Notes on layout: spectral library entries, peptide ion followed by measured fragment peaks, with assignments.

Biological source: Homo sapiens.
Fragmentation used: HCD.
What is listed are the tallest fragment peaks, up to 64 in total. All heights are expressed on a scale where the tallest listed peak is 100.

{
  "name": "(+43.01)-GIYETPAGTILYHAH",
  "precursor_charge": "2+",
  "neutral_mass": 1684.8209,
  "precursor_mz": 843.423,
  "mzs": [110.072, 120.081, 129.103, 136.076, 141.102, 143.118, 156.077, 169.097, 175.119, 186.124, 209.104, 213.087, 214.119, 226.119, 227.114, 231.097, 265.119, 277.156, 293.114, 301.130, 309.156, 327.167, 328.153, 334.177, 349.188, 350.135, 355.198, 364.173, 372.167, 376.151, 377.183, 394.161, 406.198, 414.215, 422.240, 440.251, 484.242, 485.251, 506.225, 523.287, 527.237, 531.278, 535.324, 540.284, 553.336, 598.336, 640.322, 698.388, 753.407, 756.410, 825.464, 835.452, 853.459, 896.496, 911.476, 924.497, 982.510, 1025.539, 1061.547, 1062.556, 1079.566, 1136.588, 1180.612, 1309.650],
  "intensities": [18, 4, 7, 100, 4, 4, 22, 6, 5, 18, 16, 9, 75, 7, 23, 4, 12, 5, 63, 5, 10, 8, 3, 4, 14, 5, 4, 34, 8, 7, 56, 18, 7, 5, 8, 8, 5, 5, 12, 4, 27, 4, 5, 7, 11, 4, 16, 6, 9, 5, 10, 4, 19, 5, 12, 20, 8, 4, 4, 4, 55, 4, 13, 5],
  "assignment": ["imm H", "", "", "imm Y", "int PA-CO", "", "y1+", "int PA", "", "a2+", "y2-H2O+", "int ET-H2O", "b2+", "int PAG", "y2+", "int ET", "int YE-CO", "int IY", "int YE", "int YH", "", "int TPAG", "int ETP", "", "a3+", "", "", "y3+", "int YHA", "int YET-H2O", "b3+", "int YET", "int IYE", "int LYH", "", "int PAGTI", "", "int LYHA", "b4+", "", "y4+", "y10-H2O++", "", "y10++", "int PAGTIL", "", "y5+", "", "y6+", "", "", "", "", "", "y8+", "", "y9+", "", "y10-H2O+", "y10-H2O+ 13C", "y10+", "", "y11+", "y12+"]
}
Confidence in the match: 99%

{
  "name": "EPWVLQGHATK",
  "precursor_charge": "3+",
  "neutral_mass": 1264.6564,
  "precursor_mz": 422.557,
  "mzs": [110.072, 120.081, 129.102, 130.065, 130.086, 131.117, 132.081, 136.076, 147.113, 159.091, 170.060, 175.119, 181.097, 185.165, 186.126, 187.086, 195.088, 201.087, 204.134, 209.091, 213.139, 213.159, 223.130, 225.123, 240.644, 241.134, 242.153, 248.160, 249.158, 258.160, 266.125, 278.635, 286.154, 306.118, 312.166, 312.660, 313.156, 317.218, 319.197, 341.518, 360.195, 367.173, 377.715, 395.171, 427.247, 427.750, 456.252, 460.221, 466.244, 472.290, 480.280, 511.773, 512.277, 513.277, 551.319, 623.325, 624.310, 632.370, 641.335, 749.170, 754.419, 853.491, 854.502, 1018.419],
  "intensities": [18, 8, 40, 7, 17, 15, 19, 9, 22, 100, 31, 7, 70, 50, 9, 17, 7, 6, 24, 65, 8, 17, 26, 7, 7, 54, 5, 10, 6, 86, 8, 6, 9, 7, 10, 25, 5, 26, 19, 18, 19, 7, 36, 85, 7, 7, 8, 6, 9, 6, 10, 5, 10, 75, 10, 27, 42, 28, 46, 6, 56, 6, 6, 6],
  "assignment": ["imm H", "", "y1-H2O+", "", "y1-NH3+", "", "", "", "y1+", "imm W", "", "", "", "int VL-CO", "", "", "int GH", "", "", "b2-H2O+", "", "int VL", "", "", "", "", "", "y2+", "", "int WV-CO", "int GHA", "", "int WV", "", "y6-H2O++", "y6-NH3++", "", "", "y3+", "", "", "int GHAT", "y7++", "b3-H2O+", "y8++", "y8++ 13C", "y4+", "", "", "", "", "y9-NH3++", "", "y5+", "", "y6-H2O+", "y6-NH3+", "", "y6+", "", "y7+", "y8+", "y8+ 13C", ""]
}
Confidence in the match: 99%

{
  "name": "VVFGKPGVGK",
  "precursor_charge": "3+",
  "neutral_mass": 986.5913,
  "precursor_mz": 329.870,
  "mzs": [69.034, 70.066, 72.082, 74.061, 84.045, 84.082, 85.066, 86.097, 88.040, 98.985, 104.053, 110.072, 120.081, 123.117, 127.087, 129.103, 130.087, 136.076, 138.055, 141.102, 143.118, 147.113, 155.082, 157.134, 159.113, 171.149, 173.129, 174.992, 177.102, 185.165, 186.124, 199.144, 201.124, 204.135, 205.098, 216.144, 219.150, 226.120, 254.150, 269.162, 293.188, 311.172, 317.688, 321.700, 332.193, 346.198, 360.225, 388.533, 389.714, 394.208, 395.235, 402.745, 410.245, 412.292, 439.267, 457.278, 467.759, 537.318, 585.372, 631.355, 634.369, 642.394, 691.393, 789.468],
  "intensities": [2, 27, 100, 6, 2, 53, 2, 36, 2, 7, 4, 4, 55, 2, 6, 72, 14, 14, 9, 2, 3, 12, 7, 4, 10, 44, 4, 3, 3, 4, 19, 7, 2, 10, 3, 3, 8, 2, 4, 3, 3, 5, 5, 3, 2, 6, 4, 2, 3, 5, 22, 2, 3, 3, 5, 32, 3, 3, 3, 4, 2, 16, 6, 3],
  "assignment": ["", "imm P", "imm V", "y1++", "", "imm K-NH3", "", "", "", "", "", "", "imm F", "", "int PG-CO", "y1-H2O+", "y1-NH3+", "", "", "", "", "y1+", "int PG", "", "", "a2+", "", "", "int FG-CO", "", "y2-H2O+", "b2+", "", "y2+", "int FG", "", "", "", "int PGV", "", "y6++", "int PGVG", "", "y7++", "", "", "y4+", "", "", "", "y8++", "", "", "", "", "y5+", "", "", "y6+", "", "", "y7+", "", "y8+"]
}
Confidence in the match: 90%